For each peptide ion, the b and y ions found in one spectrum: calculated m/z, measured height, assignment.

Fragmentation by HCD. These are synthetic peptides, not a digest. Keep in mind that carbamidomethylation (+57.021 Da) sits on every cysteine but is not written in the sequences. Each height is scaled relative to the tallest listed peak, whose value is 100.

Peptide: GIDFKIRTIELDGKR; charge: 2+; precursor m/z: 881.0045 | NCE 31
mz 171.113 abund 1 [b2]
mz 175.119 abund 46 [y1]
mz 286.140 abund 6 [b3]
mz 303.214 abund 1 [y2]
mz 360.235 abund 100 [y3]
mz 433.208 abund 3 [b4]
mz 588.346 abund 11 [y5]
mz 664.904 abund 4 [y11²⁺]
mz 674.387 abund 3 [b6]
mz 717.389 abund 2 [y6]
mz 738.438 abund 65 [y12²⁺]
mz 793.949 abund 2 [b14²⁺]
mz 795.952 abund 2 [y13²⁺]
mz 830.473 abund 5 [y7]
mz 830.488 abund 5 [b7]
mz 931.521 abund 7 [y8]
mz 931.536 abund 7 [b8]
mz 1173.663 abund 8 [b10]
mz 1401.774 abund 38 [b12]
mz 1475.869 abund 2 [y12]
mz 1586.890 abund 6 [b14]

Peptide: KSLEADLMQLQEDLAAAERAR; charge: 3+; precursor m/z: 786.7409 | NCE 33
mz 175.119 abund 45 [y1]
mz 201.632 abund 5 [y3²⁺]
mz 216.134 abund 12 [b2]
mz 246.156 abund 6 [y2]
mz 329.218 abund 5 [b3]
mz 337.191 abund 4 [y6²⁺]
mz 372.709 abund 4 [y7²⁺]
mz 402.257 abund 5 [y3]
mz 429.251 abund 29 [y8²⁺]
mz 458.261 abund 8 [b4]
mz 486.765 abund 8 [y9²⁺]
mz 529.298 abund 7 [b5]
mz 551.286 abund 4 [y10²⁺]
mz 615.315 abund 12 [y11²⁺]
mz 644.325 abund 9 [b6]
mz 671.857 abund 16 [y12²⁺]
mz 673.374 abund 4 [y6]
mz 735.887 abund 16 [y13²⁺]
mz 751.364 abund 6 [b13²⁺]
mz 757.409 abund 7 [b7]
mz 801.407 abund 37 [y14²⁺]
mz 857.495 abund 17 [y8]
mz 857.949 abund 61 [y15²⁺]
mz 888.450 abund 6 [b8]
mz 915.462 abund 49 [y16²⁺]
mz 950.981 abund 71 [y17²⁺]
mz 972.522 abund 4 [y9]
mz 1015.502 abund 62 [y18²⁺]
mz 1016.508 abund 17 [b9]
mz 1072.044 abund 51 [y19²⁺]
mz 1115.560 abund 100 [y20²⁺]

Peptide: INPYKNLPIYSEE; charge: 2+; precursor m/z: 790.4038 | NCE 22
mz 148.060 abund 3 [y1]
mz 228.134 abund 27 [b2]
mz 277.103 abund 8 [y2]
mz 325.187 abund 1 [b3]
mz 364.135 abund 18 [y3]
mz 470.766 abund 2 [b8²⁺]
mz 488.250 abund 2 [b4]
mz 527.198 abund 18 [y4]
mz 527.308 abund 2 [b9²⁺]
mz 608.840 abund 6 [b10²⁺]
mz 616.345 abund 7 [b5]
mz 640.282 abund 1 [y5]
mz 652.356 abund 6 [b11²⁺]
mz 676.840 abund 100 [y11²⁺]
mz 716.877 abund 6 [b12²⁺]
mz 730.388 abund 2 [b6]
mz 733.862 abund 6 [y12²⁺]
mz 737.335 abund 26 [y6]
mz 843.472 abund 20 [b7]
mz 850.419 abund 1 [y7]
mz 940.525 abund 1 [b8]
mz 964.462 abund 1 [y8]
mz 1053.609 abund 16 [b9]
mz 1092.557 abund 3 [y9]
mz 1216.672 abund 13 [b10]
mz 1255.620 abund 1 [y10]
mz 1303.704 abund 5 [b11]
mz 1352.673 abund 20 [y11]
mz 1432.747 abund 1 [b12]
mz 1466.716 abund 1 [y12]